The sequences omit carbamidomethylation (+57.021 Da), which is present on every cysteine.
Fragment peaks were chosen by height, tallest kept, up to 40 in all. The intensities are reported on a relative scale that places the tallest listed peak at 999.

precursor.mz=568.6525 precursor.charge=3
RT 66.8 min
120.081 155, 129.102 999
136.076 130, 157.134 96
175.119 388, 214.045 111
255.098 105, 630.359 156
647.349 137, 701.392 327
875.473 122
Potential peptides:
1. FRTELVEKAEALAAR | probable, 90%
Mass error: -0.6 ppm
Intensity explained: 47%
Cleavages seen: 5 of 14
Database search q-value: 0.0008
Residues the ladder does not order: F1-L5, V6-E7, E10-A14
What each peak is: 120.081 immonium F, 175.119 y1, 630.359 y6, 647.349 b5, 701.392 y7, 875.473 b7

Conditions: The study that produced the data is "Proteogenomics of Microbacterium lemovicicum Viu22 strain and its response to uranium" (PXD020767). Taxonomy: Microbacterium sp. LEw-1055. Experimental condition: strain: Viu22. Peptides were generated by digestion with trypsin. These spectra were measured on Q Exactive HF.